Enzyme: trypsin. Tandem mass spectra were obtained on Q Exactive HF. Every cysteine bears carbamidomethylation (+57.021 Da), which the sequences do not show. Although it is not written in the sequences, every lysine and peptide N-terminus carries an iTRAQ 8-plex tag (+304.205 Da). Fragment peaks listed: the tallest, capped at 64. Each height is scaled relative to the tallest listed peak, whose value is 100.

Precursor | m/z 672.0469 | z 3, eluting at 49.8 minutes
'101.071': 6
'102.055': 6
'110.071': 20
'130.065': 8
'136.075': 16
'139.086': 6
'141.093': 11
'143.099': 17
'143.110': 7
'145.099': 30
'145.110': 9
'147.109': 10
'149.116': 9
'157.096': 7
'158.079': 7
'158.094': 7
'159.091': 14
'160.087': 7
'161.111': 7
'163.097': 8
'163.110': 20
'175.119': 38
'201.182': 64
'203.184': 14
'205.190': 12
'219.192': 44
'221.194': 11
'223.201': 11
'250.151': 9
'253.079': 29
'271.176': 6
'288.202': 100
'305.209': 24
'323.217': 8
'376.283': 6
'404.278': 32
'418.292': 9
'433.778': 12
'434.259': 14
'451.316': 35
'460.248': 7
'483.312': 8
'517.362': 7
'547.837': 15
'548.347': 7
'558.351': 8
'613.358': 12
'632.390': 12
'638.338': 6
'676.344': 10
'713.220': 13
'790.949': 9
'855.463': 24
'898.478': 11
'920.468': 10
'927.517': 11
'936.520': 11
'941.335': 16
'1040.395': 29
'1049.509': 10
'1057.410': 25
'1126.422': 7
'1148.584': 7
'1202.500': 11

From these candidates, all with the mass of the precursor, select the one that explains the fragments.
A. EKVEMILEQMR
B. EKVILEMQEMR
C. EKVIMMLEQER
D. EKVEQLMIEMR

Answer: A

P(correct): 99%
Annotated peaks:
Imm-Q	101.071
Imm-E	102.055
y1-NH3+	158.094
y1+	175.119
b2++	433.778
b1+	434.259
b3++	483.312
b4++	547.837
b5++	613.358
y5+	676.344
b8++	790.949
y7+	920.468
y8+	1049.509
y9+	1148.584